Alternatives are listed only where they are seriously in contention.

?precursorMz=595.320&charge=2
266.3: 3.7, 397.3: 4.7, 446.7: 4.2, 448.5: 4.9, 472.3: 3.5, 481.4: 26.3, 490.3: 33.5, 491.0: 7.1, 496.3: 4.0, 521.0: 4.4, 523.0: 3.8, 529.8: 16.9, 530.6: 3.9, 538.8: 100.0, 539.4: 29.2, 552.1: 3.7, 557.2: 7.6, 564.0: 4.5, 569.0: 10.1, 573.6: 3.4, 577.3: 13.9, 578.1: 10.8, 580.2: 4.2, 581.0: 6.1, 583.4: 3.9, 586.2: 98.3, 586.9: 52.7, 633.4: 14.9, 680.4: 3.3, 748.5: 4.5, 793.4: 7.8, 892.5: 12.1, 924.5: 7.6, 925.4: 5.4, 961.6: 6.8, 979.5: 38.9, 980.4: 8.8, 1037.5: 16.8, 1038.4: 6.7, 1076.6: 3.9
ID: LPSGSDHVMLK(+6)
Probability: 99%
PTMs: a heavy SILAC label on K11; Explained intensity: 71%; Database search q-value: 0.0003; Protein match: Neural cell adhesion molecule 1 (Ncam1, P13595); Order taken from the database: G4-S5
Labelled peaks:
| m/z | ion |
|---|---|
| 538.8 | y10²⁺ |
| 586.2 | p-H2O²⁺ |
| 979.5 | y9 |
| 490.3 | y9²⁺ |
| 481.4 | y9-H2O²⁺ |
| 529.8 | y10-H2O²⁺ |
| 1037.5 | b10 |
| 633.4 | y5 |
| 892.5 | y8 |
| 980.4 | y9 M+1 |
| 793.4 | b8 |
| 557.2 | b6 |
| 924.5 | b9 |
| 961.6 | y9-H2O |
| 1038.4 | b10 M+1 |
| 925.4 | b9 M+1 |
| 397.3 | y3 |
| 748.5 | y6 |
| 446.7 | y8²⁺ |
| 496.3 | y4 |
| 1076.6 | y10 |
| 266.3 | y2 |

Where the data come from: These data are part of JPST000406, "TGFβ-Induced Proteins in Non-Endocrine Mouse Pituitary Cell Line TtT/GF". This one is from Mus musculus. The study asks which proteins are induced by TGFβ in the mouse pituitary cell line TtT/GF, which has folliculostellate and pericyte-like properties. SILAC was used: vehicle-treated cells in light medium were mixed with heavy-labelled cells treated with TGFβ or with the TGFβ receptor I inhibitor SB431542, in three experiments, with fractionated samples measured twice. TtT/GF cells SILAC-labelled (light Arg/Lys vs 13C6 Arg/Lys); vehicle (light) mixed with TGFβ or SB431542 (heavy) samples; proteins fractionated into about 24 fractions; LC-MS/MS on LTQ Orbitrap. Sample conditions: strain: TtT/GF; material: cultured cells; silac mix: vehicle (light) and TGFβ (heavy); fraction: fraction 16. Protease: trypsin. The instrument was LTQ Orbitrap. Expect fragment mass errors of up to 0.5 m/z.